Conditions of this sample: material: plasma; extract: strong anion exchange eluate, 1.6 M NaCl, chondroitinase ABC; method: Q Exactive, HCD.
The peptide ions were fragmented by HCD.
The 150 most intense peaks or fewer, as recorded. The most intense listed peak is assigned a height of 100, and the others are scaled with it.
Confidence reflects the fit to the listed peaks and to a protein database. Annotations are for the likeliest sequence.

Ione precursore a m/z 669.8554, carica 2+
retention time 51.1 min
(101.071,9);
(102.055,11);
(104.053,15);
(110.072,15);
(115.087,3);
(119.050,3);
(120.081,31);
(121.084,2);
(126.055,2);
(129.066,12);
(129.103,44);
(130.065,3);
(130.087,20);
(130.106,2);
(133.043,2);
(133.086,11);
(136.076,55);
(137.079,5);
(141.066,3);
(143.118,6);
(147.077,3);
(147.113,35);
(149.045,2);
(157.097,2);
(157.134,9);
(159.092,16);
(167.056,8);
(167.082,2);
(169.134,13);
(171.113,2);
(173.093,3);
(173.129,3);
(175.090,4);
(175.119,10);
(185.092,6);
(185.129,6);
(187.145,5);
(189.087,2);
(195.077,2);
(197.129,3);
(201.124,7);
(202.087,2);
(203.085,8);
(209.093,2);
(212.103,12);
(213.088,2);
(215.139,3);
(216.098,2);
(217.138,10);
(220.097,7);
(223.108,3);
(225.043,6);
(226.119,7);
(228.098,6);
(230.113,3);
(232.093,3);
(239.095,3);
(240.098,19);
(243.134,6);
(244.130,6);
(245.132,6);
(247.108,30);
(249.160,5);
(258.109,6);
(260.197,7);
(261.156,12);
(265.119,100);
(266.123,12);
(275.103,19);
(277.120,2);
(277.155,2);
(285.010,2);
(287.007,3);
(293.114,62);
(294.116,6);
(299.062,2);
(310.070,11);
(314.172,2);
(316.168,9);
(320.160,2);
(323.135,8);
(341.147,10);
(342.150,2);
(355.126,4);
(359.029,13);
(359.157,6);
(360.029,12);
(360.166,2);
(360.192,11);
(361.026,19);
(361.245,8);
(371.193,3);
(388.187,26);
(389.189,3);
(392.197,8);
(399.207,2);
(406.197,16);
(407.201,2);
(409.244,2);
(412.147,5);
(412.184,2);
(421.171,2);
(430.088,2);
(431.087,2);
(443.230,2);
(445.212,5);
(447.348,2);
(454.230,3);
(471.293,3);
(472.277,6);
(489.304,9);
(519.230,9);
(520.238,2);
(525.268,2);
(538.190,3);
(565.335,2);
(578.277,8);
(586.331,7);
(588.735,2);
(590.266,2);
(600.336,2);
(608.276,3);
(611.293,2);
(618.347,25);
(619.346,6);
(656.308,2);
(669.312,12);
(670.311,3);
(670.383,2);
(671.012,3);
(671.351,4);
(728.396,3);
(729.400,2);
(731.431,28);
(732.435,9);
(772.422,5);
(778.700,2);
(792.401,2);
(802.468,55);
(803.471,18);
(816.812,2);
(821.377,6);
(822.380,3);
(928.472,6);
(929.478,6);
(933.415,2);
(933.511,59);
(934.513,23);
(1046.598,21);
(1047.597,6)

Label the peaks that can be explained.
147.113 y1 +K
260.197 y2 +I
361.245 y3 +T
489.304 y4 +Q
618.347 y5 +E
731.431 y6 +I
802.468 y7 +A
933.511 y8 +M
1046.598 y9 +I
293.114 b2 +EY
406.197 b3 +I
608.276 b5 +MA
129.103 y1-H2O
130.087 y1-NH3
471.293 y4-H2O
472.277 y4-NH3
600.336 y5-H2O
275.103 b2-H2O
388.187 b3-H2O
519.230 b4-H2O
590.266 b5-H2O
102.055 a1
265.119 a2
157.134 int AI-CO
175.090 int MA-CO
185.129 int AI
187.145 int TI-CO
197.129 int TI-H2O
203.085 int MA
212.103 int QT-H2O
215.139 int TI
217.138 int IM-CO
230.113 int QT
240.098 int EQ-H2O
243.134 int IE
245.132 int IM
249.160 int YI-CO
258.109 int EQ
277.155 int YI
314.172 int AIE
316.168 int IMA
341.147 int EQT-H2O
359.157 int EQT
371.193 int IEQ
445.212 int MAIE
101.071 immonium Q
104.053 immonium M
136.076 immonium Y
130.106 y1-H2O iso1
137.079 immonium Y iso1
266.123 a2 iso1
294.116 b2 iso1
342.150 int EQT-H2O iso1
389.189 b3-H2O iso1
407.201 b3 iso1
619.346 y5 iso1
732.435 y6 iso1
803.471 y7 iso1
934.513 y8 iso1
1047.597 y9 iso1

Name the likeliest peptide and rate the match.
EYIMAIEQTIK
Reliability: 99%

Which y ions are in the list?
y1, y2, y3, y4, y5, y6, y7, y8 and y9.

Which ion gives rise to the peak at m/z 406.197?
m/z 406.197 is assigned as b3, that is, the first 3 residues (EYI), charge 1+.

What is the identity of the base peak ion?
The signal at m/z 265.119 is annotated a2: the first 2 residues (EY), charge 1+, minus CO.